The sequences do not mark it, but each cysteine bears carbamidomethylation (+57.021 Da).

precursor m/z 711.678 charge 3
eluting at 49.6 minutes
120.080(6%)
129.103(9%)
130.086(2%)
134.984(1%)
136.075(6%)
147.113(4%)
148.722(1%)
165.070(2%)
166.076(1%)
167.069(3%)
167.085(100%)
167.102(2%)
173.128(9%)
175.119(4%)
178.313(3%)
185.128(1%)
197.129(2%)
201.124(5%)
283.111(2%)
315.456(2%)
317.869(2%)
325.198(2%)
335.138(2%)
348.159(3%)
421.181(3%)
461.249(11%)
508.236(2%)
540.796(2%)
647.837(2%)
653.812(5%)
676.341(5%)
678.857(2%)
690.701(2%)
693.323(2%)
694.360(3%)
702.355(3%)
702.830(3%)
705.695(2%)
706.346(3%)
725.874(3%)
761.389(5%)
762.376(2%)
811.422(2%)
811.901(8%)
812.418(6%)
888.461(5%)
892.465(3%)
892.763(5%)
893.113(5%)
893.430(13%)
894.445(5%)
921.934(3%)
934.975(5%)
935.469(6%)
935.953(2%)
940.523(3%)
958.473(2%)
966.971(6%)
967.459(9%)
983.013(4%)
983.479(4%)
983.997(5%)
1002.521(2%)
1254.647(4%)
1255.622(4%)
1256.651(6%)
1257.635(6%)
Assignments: 175.119 -> y1+, 892.465 -> y7+, 676.341 -> y11++, 725.874 -> y12++, 761.389 -> y13++, 811.901 -> y14++, 893.430 -> y15++, 966.971 -> y16++, 201.124 -> b2+, 348.159 -> b3+, 173.128 -> a2+, 120.080 -> immonium F, 136.075 -> immonium Y
ID: TVM(+15.99)YTAVGSEWRPFGYPR (90%)
Modified residues: oxidation on M3
Formula: C98H141N25O27S
Bond coverage: 8 of 17
Species: Homo sapiens
Neutral mass: 2132.012 Da
Order not fixed by the main ion series: T1-V2, G8-W11, R12-P17

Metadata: The biological source of the sample is Homo sapiens. Protease for the digest: trypsin. Note that the data were acquired on Orbitrap Fusion Lumos with HCD fragmentation.